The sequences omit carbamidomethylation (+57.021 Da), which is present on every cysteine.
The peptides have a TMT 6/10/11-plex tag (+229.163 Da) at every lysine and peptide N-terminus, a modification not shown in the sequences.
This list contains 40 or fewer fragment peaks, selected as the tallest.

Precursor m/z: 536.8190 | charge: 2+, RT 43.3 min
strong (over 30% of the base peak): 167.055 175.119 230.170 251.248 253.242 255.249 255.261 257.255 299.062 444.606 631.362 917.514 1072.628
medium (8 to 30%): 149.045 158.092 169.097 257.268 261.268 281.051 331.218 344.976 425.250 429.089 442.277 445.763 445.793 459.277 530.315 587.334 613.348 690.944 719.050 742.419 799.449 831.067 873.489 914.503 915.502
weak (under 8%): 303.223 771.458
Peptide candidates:
1. TQATPAVR (99%)
Mods: only the fixed ones; Molecular formula: C43[13C]4H82N13[15N]O14; Theoretical neutral mass: 1071.6239 Da; Precursor mass error: -0.5 ppm; Cleavages seen: 6 of 7; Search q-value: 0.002; From protein: Dihydrolipoamide acetyltransferase component of pyruvate dehydrogenase complex (A0A3Q2D7W0)
Fragment assignments: y1-17 at 158.092 | y1 at 175.119 | whole tag at 230.170 | a1 at 303.223 | b1 at 331.218 | y4-17 at 425.250 | y4 at 442.277 | b2 at 459.277 | b3 at 530.315 | b4-18 at 613.348 | b4 at 631.362 | y7 at 742.419 | a6 at 771.458 | b6 at 799.449 | precursor at 1072.628

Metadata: Organism(s): Cyprinodon variegatus. Sample conditions: run type: fraction series; material: liver; sex: male; TMT mix: 5 ethinyl estradiol 100 ng/L pools and 5 solvent control (DMSO) pools; time: 7 days exposure. Protease used: trypsin. The instrument was LTQ Orbitrap Elite.